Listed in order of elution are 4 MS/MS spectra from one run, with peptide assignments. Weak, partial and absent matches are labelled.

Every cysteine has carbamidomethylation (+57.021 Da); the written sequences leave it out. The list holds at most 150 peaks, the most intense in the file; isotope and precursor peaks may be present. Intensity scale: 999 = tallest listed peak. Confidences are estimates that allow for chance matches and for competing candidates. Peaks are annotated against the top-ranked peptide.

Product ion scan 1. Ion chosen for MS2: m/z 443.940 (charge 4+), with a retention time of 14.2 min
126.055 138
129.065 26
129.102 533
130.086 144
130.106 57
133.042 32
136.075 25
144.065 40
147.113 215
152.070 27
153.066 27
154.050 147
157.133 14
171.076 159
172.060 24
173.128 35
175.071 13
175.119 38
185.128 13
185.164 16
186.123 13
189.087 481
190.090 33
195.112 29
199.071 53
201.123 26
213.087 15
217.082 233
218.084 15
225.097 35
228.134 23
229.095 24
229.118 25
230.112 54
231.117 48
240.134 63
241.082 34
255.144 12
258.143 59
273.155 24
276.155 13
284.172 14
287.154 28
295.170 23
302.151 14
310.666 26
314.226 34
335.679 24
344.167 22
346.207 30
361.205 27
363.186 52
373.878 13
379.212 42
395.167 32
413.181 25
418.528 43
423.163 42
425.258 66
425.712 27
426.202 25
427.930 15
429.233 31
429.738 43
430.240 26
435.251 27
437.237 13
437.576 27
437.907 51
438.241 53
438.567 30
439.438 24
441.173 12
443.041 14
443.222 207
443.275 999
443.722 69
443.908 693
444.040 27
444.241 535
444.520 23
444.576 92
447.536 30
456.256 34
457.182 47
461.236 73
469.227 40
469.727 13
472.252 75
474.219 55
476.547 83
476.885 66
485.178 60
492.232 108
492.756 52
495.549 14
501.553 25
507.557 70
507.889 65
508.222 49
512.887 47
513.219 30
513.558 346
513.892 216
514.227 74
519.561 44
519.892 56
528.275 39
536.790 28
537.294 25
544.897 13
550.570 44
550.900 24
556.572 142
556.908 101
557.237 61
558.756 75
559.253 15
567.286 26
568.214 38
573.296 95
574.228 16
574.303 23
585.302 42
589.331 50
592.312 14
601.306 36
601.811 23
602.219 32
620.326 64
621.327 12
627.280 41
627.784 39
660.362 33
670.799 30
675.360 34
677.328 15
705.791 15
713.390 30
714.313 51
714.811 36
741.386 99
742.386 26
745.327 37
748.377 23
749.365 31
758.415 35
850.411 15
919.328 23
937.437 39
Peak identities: 147.113 y1, 276.155 y2, 363.186 y3, 492.232 y4, 620.326 y5, 310.666 y5^2, 749.365 y6, 850.411 y7, 425.712 y7^2, 937.437 y8, 469.227 y8^2, 627.280 y10^2, 418.528 y10^3, 670.799 y11^2, 447.536 y11^3, 714.313 y12^2, 476.547 y12^3, 519.561 y13^3, 217.082 b2, 705.791 b12^2, 129.102 y1-H2O, 130.086 y1-NH3, 258.143 y2-H2O, 474.219 y4-H2O, 302.151 y5-NH3^2, 199.071 b2-H2O, 568.214 b10-H2O^2, 189.087 a2, 439.438 prec-H2O^4, 136.075 imm(Y), 130.106 y1-H2O+i, 190.090 a2+i, 218.084 b2+i, 469.727 y8^2+i, 476.885 y12^3+i, 519.892 y13^3+i, 621.327 y5+i, 627.784 y10^2+i, 714.811 y12^2+i
Peptide: SEESSH(ox)YSTEKESEK, probability 0.55

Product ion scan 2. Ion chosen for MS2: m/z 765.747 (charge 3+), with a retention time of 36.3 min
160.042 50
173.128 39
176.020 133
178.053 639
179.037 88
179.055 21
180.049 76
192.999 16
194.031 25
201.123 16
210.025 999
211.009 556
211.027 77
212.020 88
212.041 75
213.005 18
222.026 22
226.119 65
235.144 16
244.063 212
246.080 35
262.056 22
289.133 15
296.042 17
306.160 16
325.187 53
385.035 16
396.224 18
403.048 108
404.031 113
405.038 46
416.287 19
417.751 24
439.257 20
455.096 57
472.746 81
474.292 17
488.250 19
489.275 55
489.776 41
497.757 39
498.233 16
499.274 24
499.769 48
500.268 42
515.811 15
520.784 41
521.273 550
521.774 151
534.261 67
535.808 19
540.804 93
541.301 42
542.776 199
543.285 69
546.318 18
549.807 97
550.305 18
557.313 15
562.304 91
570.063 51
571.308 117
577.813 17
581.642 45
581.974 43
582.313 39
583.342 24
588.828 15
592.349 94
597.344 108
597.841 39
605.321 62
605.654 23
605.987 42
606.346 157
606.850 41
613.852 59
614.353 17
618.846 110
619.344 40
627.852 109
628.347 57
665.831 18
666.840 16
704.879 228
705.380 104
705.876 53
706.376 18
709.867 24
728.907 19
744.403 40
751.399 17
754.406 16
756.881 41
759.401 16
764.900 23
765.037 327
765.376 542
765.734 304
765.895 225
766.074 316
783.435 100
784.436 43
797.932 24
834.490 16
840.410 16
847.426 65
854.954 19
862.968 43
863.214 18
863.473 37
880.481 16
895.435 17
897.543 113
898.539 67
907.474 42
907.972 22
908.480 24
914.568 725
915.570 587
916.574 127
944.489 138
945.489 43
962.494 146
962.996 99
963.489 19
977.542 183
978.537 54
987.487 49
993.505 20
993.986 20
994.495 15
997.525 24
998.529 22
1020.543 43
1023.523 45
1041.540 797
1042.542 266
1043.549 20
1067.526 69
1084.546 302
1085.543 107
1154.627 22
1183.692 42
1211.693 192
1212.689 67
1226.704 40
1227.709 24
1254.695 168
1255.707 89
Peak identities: 847.426 y7, 944.489 y8, 472.746 y8^2, 1041.540 y9, 521.273 y9^2, 1154.627 y10, 577.813 y10^2, 709.867 y12^2, 759.401 y13^2, 907.474 y16^2, 439.257 b8^2, 520.784 b9^2, 571.308 b10^2, 1254.695 b11, 627.852 b11^2, 201.123 y2-NH3, 783.435 y7-CH4SO, 880.481 y8-CH4SO, 977.542 y9-CH4SO, 489.275 y9-CH4SO^2, 862.968 y15-H2O^2, 1023.523 b9-NH3, 562.304 b10-H2O^2, 618.846 b11-H2O^2, 1226.704 a11, 325.187 int(PQV), 396.224 int(APQV), 488.250 int(PQVY), 489.776 y9-CH4SO^2+i, 521.774 y9^2+i, 619.344 b11-H2O^2+i, 784.436 y7-CH4SO+i, 863.473 y15-H2O^2+i, 907.972 y16^2+i, 908.480 y16^2+2i, 945.489 y8+i, 978.537 y9-CH4SO+i, 1042.542 y9+i, 1043.549 y9+2i, 1227.709 a11+i, 1255.707 b11+i
Peptide: GRPK(carb)APQVYTIPPPKEQM(ox)AK, probability 0.30

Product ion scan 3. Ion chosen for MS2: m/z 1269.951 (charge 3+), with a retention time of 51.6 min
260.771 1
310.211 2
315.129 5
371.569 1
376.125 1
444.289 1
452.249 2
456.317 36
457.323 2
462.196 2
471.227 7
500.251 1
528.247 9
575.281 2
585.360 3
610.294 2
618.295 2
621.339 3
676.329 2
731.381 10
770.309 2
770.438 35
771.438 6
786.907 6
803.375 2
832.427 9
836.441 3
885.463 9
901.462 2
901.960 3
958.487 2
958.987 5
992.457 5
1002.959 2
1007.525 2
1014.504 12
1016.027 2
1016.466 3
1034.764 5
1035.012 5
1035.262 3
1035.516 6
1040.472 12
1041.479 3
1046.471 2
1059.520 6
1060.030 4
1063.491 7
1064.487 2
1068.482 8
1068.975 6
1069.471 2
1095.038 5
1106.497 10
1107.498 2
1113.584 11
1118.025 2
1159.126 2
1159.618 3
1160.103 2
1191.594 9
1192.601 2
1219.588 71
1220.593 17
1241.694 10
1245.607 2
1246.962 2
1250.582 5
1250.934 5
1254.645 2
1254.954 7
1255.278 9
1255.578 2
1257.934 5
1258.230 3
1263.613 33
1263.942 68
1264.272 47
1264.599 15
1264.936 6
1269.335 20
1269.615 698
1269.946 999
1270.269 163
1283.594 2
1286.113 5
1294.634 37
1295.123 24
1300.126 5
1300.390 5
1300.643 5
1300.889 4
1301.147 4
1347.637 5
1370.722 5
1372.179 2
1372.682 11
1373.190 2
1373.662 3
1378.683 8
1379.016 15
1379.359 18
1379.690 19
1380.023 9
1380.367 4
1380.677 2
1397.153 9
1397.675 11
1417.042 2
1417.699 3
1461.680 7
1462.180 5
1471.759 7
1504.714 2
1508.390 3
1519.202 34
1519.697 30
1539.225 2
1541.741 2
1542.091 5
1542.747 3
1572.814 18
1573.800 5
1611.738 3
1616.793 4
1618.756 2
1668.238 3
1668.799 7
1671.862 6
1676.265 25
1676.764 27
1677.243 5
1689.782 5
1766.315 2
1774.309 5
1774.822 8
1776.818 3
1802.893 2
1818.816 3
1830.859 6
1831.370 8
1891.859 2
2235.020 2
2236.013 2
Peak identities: 456.317 y4, 585.360 y5, 770.438 y7, 885.463 y8, 1014.504 y9, 1113.584 y10, 621.339 y11^2, 1370.722 y12, 1471.759 y13, 1572.814 y14, 786.907 y14^2, 1671.862 y15, 836.441 y15^2, 1802.893 y16, 901.960 y16^2, 958.987 y17^2, 1059.520 y19^2, 1095.038 y20^2, 1294.634 y24^2, 1668.799 y30^2, 471.227 b4, 618.295 b5, 731.381 b6, 832.427 b7, 992.457 b8, 1106.497 b9, 1219.588 b10, 610.294 b10^2, 1417.699 b12, 1504.714 b13, 1618.756 b14, 1689.782 b15, 1776.818 b16, 1002.959 b18^2, 1068.482 b19^2, 2235.020 b20, 1118.025 b20^2, 1283.594 b23^2, 1347.637 b24^2, 1397.153 b25^2, 1461.680 b26^2, 1519.202 b27^2, 1611.738 b29^2, 1676.265 b30^2, 1774.309 b32^2, 1830.859 b33^2, 1286.113 y24-NH3^2, 1191.594 a10, 1263.613 prec-H2O^3, 1269.615 prec^3, 310.211 int(PVI), 315.129 int(NAE), 376.125 int(TCN), 462.196 int(NAEF), 457.323 y4+i, 771.438 y7+i, 1060.030 y19^2+i, 1068.975 b19^2+i, 1069.471 b19^2+2i, 1107.498 b9+i, 1192.601 a10+i, 1220.593 b10+i, 1263.942 prec-H2O^3+i, 1264.272 prec-H2O^3+2i, 1264.599 prec-H2O^3+3i, 1269.946 prec^3+i, 1270.269 prec^3+2i, 1462.180 b26^2+i, 1519.697 b27^2+i, 1676.764 b30^2+i, 1774.822 b32^2+i, 1831.370 b33^2+i, 2236.013 b20+i
Peptide: RNAEFLTCNIPTSNASNNMVTTEKVEN(deam)GQEPVIK isolated at M+1, probability 0.90
Intensity explained: 88%

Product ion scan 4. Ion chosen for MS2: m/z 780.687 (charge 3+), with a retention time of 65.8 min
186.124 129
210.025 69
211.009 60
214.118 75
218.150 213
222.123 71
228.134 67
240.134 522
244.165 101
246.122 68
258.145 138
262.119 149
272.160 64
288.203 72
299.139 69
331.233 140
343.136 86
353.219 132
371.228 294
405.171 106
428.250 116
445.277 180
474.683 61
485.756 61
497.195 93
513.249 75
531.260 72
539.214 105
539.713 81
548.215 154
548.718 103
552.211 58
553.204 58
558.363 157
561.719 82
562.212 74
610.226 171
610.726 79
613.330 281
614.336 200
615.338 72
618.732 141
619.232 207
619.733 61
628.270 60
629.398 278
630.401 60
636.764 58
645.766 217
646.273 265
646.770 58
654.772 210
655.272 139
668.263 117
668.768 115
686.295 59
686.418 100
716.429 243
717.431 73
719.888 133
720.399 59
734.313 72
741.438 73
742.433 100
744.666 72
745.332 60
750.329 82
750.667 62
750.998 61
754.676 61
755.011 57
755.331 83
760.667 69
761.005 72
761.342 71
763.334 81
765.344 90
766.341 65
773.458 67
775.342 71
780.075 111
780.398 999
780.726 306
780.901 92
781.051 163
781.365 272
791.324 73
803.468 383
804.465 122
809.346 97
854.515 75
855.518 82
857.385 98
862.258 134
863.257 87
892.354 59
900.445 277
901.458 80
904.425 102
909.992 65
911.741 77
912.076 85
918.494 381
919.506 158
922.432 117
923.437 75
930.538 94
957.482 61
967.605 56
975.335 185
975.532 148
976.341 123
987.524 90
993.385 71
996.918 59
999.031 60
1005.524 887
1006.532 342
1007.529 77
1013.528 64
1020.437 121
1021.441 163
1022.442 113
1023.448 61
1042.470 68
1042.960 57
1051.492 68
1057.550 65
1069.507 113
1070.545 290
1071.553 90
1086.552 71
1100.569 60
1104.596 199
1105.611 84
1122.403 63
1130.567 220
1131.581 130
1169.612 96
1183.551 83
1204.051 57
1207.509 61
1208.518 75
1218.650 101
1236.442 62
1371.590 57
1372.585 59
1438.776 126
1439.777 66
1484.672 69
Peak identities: 218.150 y2, 331.233 y3, 445.277 y4, 558.363 y5, 629.398 y6, 716.429 y7, 803.468 y8, 918.494 y9, 1005.524 y10, 1104.596 y11, 1218.650 y12, 258.145 b2, 371.228 b3, 531.260 b4, 862.258 b6, 975.335 b7, 1122.403 b8, 561.719 b8^2, 1236.442 b9, 618.732 b9^2, 668.263 b10^2, 428.250 y4-NH3, 987.524 y10-H2O, 240.134 b2-H2O, 353.219 b3-H2O, 513.249 b4-H2O, 553.204 b8-NH3^2, 610.226 b9-NH3^2, 186.124 int(NV-CO), 214.118 int(NV), 228.134 int(LN), 262.119 int(FN), 272.160 int(SAL), 610.726 b9-NH3^2+i, 619.232 b9^2+i, 619.733 b9^2+2i, 630.401 y6+i, 668.768 b10^2+i, 717.431 y7+i, 804.465 y8+i, 863.257 b6+i, 976.341 b7+i, 1006.532 y10+i, 1007.529 y10+2i
Peptide: EKICDYLFNVSDSSALNLAK with an iron(III) ion in place of three protons (+52.911 Da); the site is not settled, probability 0.90

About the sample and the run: In terms of species, the sample is from Homo sapiens. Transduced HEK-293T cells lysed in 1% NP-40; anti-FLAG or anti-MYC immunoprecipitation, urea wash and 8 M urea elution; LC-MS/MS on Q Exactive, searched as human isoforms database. Experimental condition: strain: HEK-293T; material: cells. Proteolytic enzyme: trypsin. Data were collected with HCD fragmentation on Q Exactive.